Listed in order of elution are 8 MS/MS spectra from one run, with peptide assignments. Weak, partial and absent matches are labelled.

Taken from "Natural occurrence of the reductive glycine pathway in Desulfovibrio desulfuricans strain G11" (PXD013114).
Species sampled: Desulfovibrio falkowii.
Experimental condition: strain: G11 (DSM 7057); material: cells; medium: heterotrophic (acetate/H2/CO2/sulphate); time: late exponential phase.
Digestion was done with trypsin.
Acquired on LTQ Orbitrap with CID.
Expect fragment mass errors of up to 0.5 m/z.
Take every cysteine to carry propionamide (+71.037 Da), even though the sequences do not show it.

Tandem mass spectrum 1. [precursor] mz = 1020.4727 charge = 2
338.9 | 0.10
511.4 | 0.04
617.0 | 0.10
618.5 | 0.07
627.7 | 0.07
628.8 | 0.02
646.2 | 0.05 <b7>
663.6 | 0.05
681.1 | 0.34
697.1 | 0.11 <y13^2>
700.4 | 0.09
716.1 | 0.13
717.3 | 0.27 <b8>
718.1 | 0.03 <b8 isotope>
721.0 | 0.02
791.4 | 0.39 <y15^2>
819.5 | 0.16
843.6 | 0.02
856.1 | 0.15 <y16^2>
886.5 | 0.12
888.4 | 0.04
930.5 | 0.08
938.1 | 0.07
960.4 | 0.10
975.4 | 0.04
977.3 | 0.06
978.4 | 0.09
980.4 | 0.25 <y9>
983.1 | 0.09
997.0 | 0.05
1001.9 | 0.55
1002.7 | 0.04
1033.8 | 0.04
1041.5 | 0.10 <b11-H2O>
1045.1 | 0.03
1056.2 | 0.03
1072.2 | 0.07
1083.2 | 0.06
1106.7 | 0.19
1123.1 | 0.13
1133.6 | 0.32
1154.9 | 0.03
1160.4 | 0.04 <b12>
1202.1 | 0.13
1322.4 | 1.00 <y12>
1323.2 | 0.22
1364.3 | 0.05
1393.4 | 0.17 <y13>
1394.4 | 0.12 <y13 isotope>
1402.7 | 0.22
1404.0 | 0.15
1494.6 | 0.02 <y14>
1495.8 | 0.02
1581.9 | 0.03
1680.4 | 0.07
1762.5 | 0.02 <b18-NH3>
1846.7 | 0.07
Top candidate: SGAIESTAPACTSSSPCSLK with an M+1 precursor
Chance of being right: 90%
Lower-ranked matches: -
Modifications: only the fixed ones
Chemical formula: C82H139N23O33S2
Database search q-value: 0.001
Observed mass: 2038.931 Da (M+1 peak)
Residues the ladder does not order: S1-I4, P9-C11, S13-K20

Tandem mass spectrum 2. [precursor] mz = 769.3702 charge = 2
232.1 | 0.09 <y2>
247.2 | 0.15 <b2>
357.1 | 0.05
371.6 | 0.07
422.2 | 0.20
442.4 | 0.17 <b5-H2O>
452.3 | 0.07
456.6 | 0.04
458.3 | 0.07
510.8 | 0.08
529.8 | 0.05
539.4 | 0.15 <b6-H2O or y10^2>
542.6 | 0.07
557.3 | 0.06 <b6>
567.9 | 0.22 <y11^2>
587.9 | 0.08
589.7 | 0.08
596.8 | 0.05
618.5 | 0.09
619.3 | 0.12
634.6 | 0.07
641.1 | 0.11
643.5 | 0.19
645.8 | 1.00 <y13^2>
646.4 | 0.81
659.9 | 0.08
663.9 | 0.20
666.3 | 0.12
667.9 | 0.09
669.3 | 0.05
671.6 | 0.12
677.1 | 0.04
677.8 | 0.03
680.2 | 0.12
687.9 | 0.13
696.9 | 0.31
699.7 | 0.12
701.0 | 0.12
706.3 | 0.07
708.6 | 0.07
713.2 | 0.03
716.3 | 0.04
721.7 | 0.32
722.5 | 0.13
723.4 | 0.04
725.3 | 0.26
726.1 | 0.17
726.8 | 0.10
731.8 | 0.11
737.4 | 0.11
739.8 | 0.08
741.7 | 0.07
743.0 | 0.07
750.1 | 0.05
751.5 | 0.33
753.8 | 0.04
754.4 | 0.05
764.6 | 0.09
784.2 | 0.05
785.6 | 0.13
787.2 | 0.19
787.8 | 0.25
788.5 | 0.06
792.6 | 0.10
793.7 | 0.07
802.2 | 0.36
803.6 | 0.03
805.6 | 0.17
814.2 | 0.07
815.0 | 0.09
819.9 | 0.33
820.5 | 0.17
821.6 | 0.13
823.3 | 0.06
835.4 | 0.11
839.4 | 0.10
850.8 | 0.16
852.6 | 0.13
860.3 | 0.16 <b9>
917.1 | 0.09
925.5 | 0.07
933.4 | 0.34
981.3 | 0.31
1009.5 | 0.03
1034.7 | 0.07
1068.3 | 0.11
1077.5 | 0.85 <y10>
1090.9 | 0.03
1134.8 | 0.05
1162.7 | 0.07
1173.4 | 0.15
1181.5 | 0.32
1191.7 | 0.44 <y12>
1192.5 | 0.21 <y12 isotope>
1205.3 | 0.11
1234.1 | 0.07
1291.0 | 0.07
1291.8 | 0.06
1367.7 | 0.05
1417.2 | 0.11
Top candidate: FVVGGPMGDCGLTGR with an M+1 precursor
Chance of being right: 99%
Lower-ranked matches: -
Modifications: only the fixed ones
Chemical formula: C65H105N19O20S2
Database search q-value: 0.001
From protein: S-adenosylmethionine synthase (metK, A0ABQ0ECH9)
Observed mass: 1536.726 Da (M+1 peak)
Residues the ladder does not order: F1-V2, M7-D9, C10-T13, G14-R15

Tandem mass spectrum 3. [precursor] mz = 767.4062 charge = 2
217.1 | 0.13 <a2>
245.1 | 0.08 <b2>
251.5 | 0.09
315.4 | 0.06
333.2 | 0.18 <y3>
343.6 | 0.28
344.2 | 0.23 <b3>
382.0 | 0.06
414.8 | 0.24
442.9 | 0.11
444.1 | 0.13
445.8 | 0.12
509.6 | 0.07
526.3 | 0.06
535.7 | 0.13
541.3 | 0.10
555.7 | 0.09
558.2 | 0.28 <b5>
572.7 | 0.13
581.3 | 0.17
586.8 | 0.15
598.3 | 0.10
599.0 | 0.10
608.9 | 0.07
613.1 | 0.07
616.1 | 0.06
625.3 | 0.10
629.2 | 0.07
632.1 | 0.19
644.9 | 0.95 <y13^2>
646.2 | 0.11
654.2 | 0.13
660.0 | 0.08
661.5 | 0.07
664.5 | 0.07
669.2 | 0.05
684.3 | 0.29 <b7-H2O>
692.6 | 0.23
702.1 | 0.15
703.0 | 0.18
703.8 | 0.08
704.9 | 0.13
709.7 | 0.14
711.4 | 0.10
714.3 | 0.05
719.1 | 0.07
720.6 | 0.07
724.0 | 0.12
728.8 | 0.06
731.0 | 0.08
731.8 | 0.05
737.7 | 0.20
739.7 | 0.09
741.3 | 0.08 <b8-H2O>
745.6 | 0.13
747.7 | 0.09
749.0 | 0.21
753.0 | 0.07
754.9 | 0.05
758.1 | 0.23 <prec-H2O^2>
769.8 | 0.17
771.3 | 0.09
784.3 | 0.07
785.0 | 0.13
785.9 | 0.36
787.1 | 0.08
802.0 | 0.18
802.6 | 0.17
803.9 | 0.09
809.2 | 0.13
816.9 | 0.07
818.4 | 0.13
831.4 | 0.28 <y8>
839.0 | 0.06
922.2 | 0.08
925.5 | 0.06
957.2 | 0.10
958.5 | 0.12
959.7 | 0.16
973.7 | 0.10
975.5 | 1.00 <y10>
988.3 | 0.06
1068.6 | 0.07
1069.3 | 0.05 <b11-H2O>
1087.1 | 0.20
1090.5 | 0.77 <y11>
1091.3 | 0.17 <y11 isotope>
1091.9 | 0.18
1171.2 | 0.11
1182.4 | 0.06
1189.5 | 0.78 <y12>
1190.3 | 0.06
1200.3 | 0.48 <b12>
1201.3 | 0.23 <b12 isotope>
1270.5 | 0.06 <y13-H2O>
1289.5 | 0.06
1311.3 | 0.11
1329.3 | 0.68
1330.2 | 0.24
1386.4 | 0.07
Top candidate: MLVVDGSGNTLLEGK with an M+1 precursor
Chance of being right: 99%
Lower-ranked matches: -
Modifications: none
Chemical formula: C65H113N17O23S
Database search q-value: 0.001
From protein: Uncharacterized protein (Defa_18880, A0ABQ0E9G7)
Observed mass: 1532.798 Da (M+1 peak)
Residues the ladder does not order: M1-L2, G6-S7, G8-L12, E13-K15

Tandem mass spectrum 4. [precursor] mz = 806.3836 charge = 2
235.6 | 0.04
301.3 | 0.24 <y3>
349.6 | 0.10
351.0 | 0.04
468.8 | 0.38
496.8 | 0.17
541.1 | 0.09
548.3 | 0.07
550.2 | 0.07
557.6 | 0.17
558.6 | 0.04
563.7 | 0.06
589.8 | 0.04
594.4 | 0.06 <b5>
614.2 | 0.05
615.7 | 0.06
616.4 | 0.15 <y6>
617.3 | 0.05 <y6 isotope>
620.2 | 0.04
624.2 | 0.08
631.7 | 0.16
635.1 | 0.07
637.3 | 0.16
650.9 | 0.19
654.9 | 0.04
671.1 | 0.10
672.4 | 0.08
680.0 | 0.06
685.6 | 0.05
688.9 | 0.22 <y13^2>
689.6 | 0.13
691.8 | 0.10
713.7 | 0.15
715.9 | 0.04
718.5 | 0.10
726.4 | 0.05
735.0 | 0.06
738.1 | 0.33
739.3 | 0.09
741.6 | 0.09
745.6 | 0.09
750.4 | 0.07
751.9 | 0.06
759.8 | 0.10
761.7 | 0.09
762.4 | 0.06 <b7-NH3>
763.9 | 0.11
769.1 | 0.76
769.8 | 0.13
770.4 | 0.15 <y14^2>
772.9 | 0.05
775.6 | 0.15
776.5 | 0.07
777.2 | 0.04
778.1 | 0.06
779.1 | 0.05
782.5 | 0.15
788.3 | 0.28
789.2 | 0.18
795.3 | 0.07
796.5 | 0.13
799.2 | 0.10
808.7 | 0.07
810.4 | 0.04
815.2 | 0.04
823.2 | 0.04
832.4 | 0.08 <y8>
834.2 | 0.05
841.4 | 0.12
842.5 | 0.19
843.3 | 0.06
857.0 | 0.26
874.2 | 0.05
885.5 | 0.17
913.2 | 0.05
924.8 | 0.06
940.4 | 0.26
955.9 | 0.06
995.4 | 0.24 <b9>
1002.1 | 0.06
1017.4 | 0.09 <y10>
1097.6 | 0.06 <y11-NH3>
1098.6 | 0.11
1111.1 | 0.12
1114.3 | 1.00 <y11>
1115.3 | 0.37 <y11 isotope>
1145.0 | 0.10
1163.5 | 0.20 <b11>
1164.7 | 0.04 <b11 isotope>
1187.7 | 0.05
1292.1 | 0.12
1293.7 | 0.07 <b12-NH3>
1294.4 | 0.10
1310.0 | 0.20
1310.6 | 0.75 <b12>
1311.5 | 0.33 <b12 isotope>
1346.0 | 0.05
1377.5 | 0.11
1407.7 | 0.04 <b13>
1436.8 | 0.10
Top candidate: AYDFPGQDTPAFPGK with an M+1 precursor
Chance of being right: 99%
Lower-ranked matches: -
Modifications: none
Chemical formula: C75H103N17O23
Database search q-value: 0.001
From protein: NADPH-dependent glutamate synthase (gltA, A0ABQ0E4Q5)
Observed mass: 1610.753 Da (M+1 peak)
Residues the ladder does not order: D3-F4, G6-Q7, D8-T9, P10-A11, G14-K15

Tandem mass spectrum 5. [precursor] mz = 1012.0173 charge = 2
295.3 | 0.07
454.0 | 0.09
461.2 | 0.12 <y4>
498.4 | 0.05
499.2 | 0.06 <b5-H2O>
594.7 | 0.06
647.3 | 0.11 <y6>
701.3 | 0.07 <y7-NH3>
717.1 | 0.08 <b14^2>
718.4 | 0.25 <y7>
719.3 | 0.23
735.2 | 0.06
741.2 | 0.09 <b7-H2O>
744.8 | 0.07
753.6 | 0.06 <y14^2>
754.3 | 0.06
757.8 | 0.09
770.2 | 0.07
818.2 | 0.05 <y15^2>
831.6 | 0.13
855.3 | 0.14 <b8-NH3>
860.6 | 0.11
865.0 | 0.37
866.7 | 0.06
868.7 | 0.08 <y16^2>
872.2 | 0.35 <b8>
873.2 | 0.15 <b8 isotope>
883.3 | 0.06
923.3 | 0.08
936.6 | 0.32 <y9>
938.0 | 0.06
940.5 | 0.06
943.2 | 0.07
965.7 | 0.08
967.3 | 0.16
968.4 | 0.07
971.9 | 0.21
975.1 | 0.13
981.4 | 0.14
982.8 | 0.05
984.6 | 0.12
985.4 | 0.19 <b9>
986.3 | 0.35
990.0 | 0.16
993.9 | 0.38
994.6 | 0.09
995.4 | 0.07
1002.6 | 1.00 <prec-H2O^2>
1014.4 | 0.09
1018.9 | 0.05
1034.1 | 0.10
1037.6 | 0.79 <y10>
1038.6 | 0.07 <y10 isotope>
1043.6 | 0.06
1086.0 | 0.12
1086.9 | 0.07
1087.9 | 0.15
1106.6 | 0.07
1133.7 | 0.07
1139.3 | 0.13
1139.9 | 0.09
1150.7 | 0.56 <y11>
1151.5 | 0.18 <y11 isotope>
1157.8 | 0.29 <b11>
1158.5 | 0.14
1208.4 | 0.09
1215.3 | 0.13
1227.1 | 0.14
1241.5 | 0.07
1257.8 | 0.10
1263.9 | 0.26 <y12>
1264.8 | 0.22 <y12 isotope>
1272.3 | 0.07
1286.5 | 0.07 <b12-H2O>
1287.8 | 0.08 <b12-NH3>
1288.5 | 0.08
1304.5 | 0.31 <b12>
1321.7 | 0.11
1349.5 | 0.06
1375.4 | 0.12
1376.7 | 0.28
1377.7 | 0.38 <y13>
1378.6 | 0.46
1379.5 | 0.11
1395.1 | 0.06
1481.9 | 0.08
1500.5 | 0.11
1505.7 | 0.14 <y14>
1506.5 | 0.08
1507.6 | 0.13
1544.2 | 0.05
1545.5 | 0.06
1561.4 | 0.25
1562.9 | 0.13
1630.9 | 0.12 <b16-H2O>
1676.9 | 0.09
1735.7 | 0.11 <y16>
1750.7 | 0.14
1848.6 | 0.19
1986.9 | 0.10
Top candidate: GTQTEKNILTAFAGESQAR with an M+1 precursor
Chance of being right: 99%
Lower-ranked matches: -
Modifications: none
Chemical formula: C85H140N26O31
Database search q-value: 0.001
From protein: Rubrerythrin family protein (Defa_19030, A0ABQ0E9H8)
Observed mass: 2022.020 Da (M+1 peak)
Residues the ladder does not order: G1-Q3, S16-R19

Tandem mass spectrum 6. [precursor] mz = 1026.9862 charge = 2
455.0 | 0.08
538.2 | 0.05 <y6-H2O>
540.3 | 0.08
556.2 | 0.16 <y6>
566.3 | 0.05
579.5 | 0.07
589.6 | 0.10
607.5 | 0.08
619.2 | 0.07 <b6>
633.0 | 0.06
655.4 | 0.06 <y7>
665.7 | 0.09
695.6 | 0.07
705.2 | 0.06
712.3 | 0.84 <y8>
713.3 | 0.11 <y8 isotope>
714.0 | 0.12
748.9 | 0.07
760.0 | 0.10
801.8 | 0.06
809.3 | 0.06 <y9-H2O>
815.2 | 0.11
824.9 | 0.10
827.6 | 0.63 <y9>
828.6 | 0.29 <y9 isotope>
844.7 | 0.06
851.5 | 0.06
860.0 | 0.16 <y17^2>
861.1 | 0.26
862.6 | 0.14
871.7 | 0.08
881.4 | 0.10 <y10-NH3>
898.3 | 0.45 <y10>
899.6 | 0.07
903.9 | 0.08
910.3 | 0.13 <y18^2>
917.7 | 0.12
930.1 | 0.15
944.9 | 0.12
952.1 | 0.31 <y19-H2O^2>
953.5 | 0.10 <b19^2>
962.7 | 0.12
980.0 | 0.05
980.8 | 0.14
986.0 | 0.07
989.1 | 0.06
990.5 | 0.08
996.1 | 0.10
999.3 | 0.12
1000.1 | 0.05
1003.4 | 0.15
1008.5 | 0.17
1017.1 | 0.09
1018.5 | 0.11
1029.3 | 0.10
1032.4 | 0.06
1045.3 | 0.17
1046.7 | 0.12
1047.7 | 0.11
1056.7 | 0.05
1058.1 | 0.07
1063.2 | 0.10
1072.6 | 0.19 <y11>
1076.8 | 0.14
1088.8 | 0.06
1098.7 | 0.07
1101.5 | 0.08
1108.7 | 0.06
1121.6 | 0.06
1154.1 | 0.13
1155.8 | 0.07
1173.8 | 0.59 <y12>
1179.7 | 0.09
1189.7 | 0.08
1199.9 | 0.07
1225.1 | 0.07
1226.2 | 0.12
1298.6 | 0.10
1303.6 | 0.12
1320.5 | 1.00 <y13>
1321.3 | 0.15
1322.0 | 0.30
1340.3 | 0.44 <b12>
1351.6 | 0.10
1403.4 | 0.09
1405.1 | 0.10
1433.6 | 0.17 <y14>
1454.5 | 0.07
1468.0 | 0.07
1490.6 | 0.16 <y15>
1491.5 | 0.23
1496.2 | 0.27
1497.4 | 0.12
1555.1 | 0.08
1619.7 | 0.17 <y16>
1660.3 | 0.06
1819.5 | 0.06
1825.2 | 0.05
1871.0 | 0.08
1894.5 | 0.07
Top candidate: MTTVEGLFTCADGVGASGHK with an M+1 precursor
Chance of being right: 99%
Lower-ranked matches: -
Modifications: only the fixed ones
Chemical formula: C86H138N24O30S2
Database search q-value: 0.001
From protein: Adenylyl-sulfate reductase subunit alpha (aprA, A0ABQ0E4A1)
Observed mass: 2051.958 Da (M+1 peak)
Residues the ladder does not order: M1-T2, G15-H19

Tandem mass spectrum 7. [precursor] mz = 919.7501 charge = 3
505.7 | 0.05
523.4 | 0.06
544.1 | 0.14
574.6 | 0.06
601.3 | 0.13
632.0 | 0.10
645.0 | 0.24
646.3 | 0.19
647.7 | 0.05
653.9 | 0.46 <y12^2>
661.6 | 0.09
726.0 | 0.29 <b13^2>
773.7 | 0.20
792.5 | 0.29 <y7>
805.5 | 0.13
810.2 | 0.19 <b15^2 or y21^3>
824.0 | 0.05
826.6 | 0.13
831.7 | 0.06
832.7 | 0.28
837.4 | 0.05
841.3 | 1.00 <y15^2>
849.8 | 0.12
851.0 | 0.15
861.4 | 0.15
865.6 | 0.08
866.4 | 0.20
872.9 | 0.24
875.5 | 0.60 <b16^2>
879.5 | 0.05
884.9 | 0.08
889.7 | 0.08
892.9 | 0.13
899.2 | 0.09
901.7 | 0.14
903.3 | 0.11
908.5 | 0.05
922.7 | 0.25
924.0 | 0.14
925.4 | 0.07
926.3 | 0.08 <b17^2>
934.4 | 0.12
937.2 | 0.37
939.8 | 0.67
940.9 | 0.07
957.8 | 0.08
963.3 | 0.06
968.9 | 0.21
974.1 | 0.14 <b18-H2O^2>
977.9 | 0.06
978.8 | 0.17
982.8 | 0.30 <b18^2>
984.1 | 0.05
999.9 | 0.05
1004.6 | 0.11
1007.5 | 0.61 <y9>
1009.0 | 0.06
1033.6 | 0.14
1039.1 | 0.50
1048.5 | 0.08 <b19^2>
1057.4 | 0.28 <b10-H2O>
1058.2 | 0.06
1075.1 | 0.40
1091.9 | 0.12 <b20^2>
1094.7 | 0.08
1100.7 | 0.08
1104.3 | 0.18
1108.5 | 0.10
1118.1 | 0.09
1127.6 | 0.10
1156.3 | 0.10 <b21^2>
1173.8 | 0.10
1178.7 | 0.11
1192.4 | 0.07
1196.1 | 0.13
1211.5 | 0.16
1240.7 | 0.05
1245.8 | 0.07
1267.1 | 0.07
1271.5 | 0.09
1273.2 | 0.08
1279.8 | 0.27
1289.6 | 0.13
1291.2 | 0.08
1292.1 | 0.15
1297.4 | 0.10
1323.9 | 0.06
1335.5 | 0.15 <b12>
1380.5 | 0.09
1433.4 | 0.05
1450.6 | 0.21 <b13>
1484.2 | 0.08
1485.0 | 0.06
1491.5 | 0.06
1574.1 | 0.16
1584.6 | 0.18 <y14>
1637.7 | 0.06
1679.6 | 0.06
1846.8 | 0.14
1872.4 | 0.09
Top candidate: AAEGFLHTTFPYDPAMTNMSEAAQR with an M+1 precursor
Chance of being right: 99%
Lower-ranked matches: -
Modifications: none
Chemical formula: C120H178N32O39S2
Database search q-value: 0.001
From protein: ABC transporter substrate-binding protein (Defa_13500, A0ABQ0E841)
Observed mass: 2756.228 Da (M+1 peak)
Residues the ladder does not order: A1-F10, P14-M16, A22-R25

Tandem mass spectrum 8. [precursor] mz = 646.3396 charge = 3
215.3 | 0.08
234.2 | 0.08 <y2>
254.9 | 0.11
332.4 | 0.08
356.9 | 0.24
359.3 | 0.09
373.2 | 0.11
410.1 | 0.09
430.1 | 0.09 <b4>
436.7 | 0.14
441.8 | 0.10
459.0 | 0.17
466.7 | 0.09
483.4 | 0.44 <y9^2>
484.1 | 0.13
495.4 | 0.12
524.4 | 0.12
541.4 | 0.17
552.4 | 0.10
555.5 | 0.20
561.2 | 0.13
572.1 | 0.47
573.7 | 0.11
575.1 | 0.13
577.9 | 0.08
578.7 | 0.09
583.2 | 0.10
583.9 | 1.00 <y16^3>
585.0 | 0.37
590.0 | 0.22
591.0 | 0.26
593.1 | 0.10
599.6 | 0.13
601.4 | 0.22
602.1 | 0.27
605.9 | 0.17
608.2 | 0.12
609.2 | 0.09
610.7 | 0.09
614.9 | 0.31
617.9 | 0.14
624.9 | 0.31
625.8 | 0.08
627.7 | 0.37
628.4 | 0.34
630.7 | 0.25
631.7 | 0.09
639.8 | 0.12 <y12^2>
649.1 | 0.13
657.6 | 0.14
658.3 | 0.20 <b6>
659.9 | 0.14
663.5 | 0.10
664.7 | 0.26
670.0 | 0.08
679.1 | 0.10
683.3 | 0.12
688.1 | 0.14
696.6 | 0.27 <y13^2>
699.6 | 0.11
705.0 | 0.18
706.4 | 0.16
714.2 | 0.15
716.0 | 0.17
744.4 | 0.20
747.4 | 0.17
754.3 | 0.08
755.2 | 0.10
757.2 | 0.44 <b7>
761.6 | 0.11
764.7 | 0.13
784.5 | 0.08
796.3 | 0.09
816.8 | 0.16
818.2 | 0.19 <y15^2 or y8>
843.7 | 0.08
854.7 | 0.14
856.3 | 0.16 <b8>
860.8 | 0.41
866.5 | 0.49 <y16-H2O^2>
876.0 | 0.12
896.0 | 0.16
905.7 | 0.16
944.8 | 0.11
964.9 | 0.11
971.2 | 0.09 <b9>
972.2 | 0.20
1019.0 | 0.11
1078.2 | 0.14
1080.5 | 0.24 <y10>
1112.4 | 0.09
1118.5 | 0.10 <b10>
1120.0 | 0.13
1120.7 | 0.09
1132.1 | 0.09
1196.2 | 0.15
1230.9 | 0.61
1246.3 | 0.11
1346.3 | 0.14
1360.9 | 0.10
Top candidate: ADDKDIVVDFLNSKAASK with an M+1 precursor
Chance of being right: 60%
Lower-ranked matches: ADDKDIVVDFLN[+0.9840]SKAASK (confidence 40%)
Deamidation and a 13C precursor both add about 1 Da.
From protein: Dissimilatory sulfite reductase D family protein (Defa_28110, A0ABQ0EBZ1)
Observed mass: 1935.997 Da (M+1 peak)